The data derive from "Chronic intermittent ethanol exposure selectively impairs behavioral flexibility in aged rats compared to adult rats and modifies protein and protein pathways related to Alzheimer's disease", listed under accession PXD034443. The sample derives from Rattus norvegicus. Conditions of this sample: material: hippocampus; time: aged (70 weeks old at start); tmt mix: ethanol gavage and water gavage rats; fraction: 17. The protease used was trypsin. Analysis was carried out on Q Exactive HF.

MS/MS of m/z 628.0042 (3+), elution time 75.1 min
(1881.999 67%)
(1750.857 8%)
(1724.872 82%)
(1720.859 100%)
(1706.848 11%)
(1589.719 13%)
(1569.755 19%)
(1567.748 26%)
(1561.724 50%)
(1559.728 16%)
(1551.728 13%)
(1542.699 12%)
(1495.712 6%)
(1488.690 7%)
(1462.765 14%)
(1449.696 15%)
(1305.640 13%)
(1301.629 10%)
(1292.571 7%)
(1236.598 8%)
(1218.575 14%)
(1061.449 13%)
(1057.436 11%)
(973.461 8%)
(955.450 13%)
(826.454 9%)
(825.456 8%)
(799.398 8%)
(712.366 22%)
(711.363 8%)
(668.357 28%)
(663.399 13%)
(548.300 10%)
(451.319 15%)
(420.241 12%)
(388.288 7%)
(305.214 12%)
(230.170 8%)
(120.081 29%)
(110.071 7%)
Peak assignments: 451.319 y1 +K[+304.2071] | 1236.598 y8 | 1462.765 y10 +II | 420.241 b1 +[+304.2071]-D | 1218.575 b8 | 1881.999 parent | 120.081 immonium F | 305.214 whole tag
Putative IDs:
* [+304.2071]-DIIAC[+57.0215]GFDVNK[+304.2071] plus a sodium ion in place of a proton (+21.982 Da), site not determined (30%)
* none of these (70%)
Neutral mass: 1880.991 Da